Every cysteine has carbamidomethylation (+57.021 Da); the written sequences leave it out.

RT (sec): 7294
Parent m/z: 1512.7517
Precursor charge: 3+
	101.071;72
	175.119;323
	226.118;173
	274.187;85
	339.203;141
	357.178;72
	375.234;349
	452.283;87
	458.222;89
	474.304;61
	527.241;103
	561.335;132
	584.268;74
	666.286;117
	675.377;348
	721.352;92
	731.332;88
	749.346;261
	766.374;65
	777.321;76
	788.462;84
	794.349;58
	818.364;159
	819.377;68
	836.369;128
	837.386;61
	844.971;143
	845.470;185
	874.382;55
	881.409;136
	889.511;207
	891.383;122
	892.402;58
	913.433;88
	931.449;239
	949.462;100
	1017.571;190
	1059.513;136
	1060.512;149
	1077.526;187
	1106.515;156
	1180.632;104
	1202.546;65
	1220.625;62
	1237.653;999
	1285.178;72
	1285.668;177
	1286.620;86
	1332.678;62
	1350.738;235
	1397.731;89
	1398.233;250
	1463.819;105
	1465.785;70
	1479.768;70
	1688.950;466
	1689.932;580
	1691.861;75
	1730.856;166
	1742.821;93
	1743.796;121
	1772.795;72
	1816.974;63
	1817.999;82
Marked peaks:
y1 +R: 175.12
y2 +V: 274.19
y3 +T: 375.23
y4 +V: 474.30
y5 +S: 561.34
y6 +N: 675.38
y7 +I: 788.46
y8 +T: 889.51
y9 +Q: 1017.57
y10 +Y: 1180.63
y11 +G: 1237.65
y12 +I: 1350.74
y13 +L: 1463.82
y15 +PQ: 1688.95
y15^2: 844.97
y16 +Q: 1816.97
y23^2: 1285.18
y25^2 +PQ: 1397.73
b3 +DLQ: 357.18
b4 +T: 458.22
b7 +SGF: 749.35
b8 +S: 836.37
b9 +I: 949.46
b10 +Q: 1077.53
b15: 1742.82
y11-NH3: 1220.63
b5-H2O: 527.24
b6-H2O: 584.27
b7-H2O: 731.33
b8-H2O: 818.36
b9-H2O: 931.45
b10-H2O: 1059.51
a7: 721.35
int. QP: 226.12
int. IQP: 339.20
int. PQYNY: 666.29
immonium Q: 101.07
y15^2+i: 845.47
b10-H2O+i: 1060.51
y25^2+i: 1398.23
Putative peptide: DLQTSGFSIQPQYNYPQPVDGQQQQPQLIGYQTINSVTVR
Estimated confidence: 99%
Other contenders: none in contention
Intensity explained: 73%
Bonds covered: 23 of 39
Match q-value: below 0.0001
Neutral mass: 4535.233 Da
Order taken from the database: D1-Q3, S5-F7, P11-Y15, P16-Q17, P18-Q24, P26-Q27

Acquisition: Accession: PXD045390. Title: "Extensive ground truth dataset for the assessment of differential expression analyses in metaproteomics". enzyme=trypsin. Note that the data were acquired on Orbitrap Exploris 480 with HCD fragmentation.